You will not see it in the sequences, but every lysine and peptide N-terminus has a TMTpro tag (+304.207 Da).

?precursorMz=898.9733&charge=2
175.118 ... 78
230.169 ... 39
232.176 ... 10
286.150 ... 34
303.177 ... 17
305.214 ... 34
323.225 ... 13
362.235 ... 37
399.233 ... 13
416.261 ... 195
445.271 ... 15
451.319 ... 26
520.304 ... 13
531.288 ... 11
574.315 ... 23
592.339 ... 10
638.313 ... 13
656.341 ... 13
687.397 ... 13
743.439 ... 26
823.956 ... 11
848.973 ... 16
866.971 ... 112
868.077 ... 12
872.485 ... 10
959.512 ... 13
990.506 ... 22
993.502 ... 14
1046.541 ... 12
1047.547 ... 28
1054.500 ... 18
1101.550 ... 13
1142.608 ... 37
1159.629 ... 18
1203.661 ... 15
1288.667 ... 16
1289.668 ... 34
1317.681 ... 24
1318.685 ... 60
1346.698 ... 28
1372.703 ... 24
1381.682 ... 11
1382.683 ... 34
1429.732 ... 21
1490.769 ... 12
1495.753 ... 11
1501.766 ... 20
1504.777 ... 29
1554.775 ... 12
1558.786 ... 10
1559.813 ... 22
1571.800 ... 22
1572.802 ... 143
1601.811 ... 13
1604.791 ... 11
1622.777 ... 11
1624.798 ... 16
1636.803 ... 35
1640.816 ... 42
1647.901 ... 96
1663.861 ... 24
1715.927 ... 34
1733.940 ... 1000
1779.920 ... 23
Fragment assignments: y1 = 175.118 | y2-17 = 286.150 | y2 = 303.177 | whole tag = 305.214 | b1 = 362.235 | y3-17 = 399.233 | y3 = 416.261 | b2-64 = 445.271 | y4 = 531.288 | b3-64 = 574.315 | b3 = 638.313 | b4-64 = 687.397 | y6 = 743.439 | precursor-64(2+) = 866.971 | y7 = 872.485 | y8 = 959.512 | b7-64 = 990.506 | y9 = 1046.541 | b7 = 1054.500 | y10-17 = 1142.608 | y10 = 1159.629 | y11 = 1288.667 | b10-64 = 1317.681 | b10 = 1381.682
Top hit: GM(ox)ELSSEVLDIQR, high, 99%
Mass error: +0.6 ppm | Backbone bonds with an ion: 11 of 12 | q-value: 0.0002 | From protein: Nebulette (Nebl, Q0II04) | Residues: 389-401 | Observed mass: 1795.932 Da | Order not shown by the fragments: V8-L9

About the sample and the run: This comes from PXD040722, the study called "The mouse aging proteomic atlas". Biological source: Mus musculus. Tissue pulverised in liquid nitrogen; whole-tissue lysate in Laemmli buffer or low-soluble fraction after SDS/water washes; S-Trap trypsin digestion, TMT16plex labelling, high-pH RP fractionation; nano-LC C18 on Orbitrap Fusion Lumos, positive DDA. Conditions of this sample: strain: C57BL/6J; genotype: wild type; mixed in run: ages 6, 15, 24 and 30 months. The enzyme used for digestion was trypsin. Spectrometer: Orbitrap Fusion Lumos.